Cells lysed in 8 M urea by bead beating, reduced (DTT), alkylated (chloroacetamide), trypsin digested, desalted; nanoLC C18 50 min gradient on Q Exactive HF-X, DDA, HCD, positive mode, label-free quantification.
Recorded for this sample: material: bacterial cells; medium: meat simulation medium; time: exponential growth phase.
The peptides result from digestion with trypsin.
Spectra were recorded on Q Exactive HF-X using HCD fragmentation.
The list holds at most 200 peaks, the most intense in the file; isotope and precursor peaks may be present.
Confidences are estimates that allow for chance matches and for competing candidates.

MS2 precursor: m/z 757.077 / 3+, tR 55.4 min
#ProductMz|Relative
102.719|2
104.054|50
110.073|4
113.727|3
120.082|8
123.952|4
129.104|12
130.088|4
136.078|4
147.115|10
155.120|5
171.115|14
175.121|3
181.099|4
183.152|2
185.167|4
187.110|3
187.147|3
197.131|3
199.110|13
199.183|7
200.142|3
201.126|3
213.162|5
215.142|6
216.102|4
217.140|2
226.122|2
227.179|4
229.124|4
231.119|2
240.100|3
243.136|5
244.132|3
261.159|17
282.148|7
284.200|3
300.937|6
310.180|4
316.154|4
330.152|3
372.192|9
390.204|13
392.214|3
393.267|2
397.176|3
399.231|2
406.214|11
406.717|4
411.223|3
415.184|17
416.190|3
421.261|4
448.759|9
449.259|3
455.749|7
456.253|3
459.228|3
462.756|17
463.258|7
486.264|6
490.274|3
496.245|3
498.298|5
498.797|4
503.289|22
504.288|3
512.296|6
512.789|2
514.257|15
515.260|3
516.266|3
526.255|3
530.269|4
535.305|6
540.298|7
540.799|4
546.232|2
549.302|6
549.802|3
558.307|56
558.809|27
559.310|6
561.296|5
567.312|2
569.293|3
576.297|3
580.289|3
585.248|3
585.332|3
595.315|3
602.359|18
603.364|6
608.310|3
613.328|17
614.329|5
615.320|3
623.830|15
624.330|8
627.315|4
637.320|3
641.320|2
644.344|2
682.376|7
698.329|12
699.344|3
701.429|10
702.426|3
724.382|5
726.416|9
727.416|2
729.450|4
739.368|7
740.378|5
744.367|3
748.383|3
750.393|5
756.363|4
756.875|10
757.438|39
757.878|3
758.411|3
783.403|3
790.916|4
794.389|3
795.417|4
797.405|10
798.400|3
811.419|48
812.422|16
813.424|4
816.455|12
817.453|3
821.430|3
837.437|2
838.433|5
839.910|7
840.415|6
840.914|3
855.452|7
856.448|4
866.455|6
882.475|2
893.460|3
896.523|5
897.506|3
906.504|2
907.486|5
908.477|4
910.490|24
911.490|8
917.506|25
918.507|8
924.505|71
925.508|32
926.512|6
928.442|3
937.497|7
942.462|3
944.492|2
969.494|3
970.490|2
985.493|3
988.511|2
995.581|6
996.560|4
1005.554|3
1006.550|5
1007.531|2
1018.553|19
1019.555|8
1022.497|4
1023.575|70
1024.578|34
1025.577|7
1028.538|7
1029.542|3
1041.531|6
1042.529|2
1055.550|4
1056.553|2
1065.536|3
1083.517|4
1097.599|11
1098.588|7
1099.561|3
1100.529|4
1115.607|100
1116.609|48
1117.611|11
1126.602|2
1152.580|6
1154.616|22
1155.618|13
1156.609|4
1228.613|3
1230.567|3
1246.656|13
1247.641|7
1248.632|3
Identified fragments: 147.115: y1; 261.159: y2; 390.204: y3; 503.289: y4; 602.359: y5; 701.429: y6; 816.455: y7; 917.506: y8; 1018.553: y9; 1115.607: y10; 558.307: y10^2; 1246.656: y11; 623.830: y11^2; 227.179: b2; 284.200: b3; 421.261: b4; 535.305: b5; 682.376: b6; 811.419: b7; 406.214: b7^2; 924.505: b8; 462.756: b8^2; 1023.575: b9; 512.296: b9^2; 1154.616: b10; 129.104: y1-H2O; 130.088: y1-NH3; 244.132: y2-NH3; 372.192: y3-H2O; 486.264: y4-NH3; 585.332: y5-NH3; 1097.599: y10-H2O; 1098.588: y10-NH3; 549.302: y10-H2O^2; 615.320: y11-NH3^2; 794.389: b7-NH3; 907.486: b8-NH3; 1006.550: b9-NH3; 569.293: b10-NH3^2; 199.183: a2; 393.267: a4; 995.581: a9; 171.115: internal-IG; 181.099: internal-PT-H2O; 185.167: internal-LV-CO; 199.110: internal-PT; 213.162: internal-LV; 215.142: internal-EL-CO; 231.119: internal-VM; 243.136: internal-EL; 316.154: internal-TDV; 330.152: internal-MPT; 415.184: internal-PTTD; 456.253: internal-VIEN; 514.257: internal-PTTDV; 613.328: internal-PTTDVV; 104.054: imm M; 110.073: imm H; 120.082: imm F; 406.717: b7^2 iso1; 416.190: internal-PTTD iso1; 463.258: b8^2 iso1; 504.288: y4 iso1; 515.260: internal-PTTDV iso1; 549.802: y10-H2O^2 iso1; 558.809: y10^2 iso1; 559.310: y10^2 iso2; 603.364: y5 iso1; 614.329: internal-PTTDVV iso1; 624.330: y11^2 iso1; 812.422: b7 iso1; 813.424: b7 iso2; 817.453: y7 iso1; 918.507: y8 iso1; 925.508: b8 iso1; 926.512: b8 iso2; 1019.555: y9 iso1; 1024.578: b9 iso1; 1025.577: b9 iso2; 1116.609: y10 iso1; 1117.611: y10 iso2; 1155.618: b10 iso1
Proposed peptide: IIGHNFELVMPTTDVVIENK, 99%
Modified residues: none; Elemental formula: C102H165N25O31S; Monoisotopic mass: 2268.1824 Da; Matched intensity: 69%; Cleavages seen: 18 of 19; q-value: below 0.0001; Protein: DUF1810 family protein (KII88_08590, A0AB35G1K8); Protein positions: 14-33; Precursor neutral mass: 2268.209 Da; Order taken from the database: none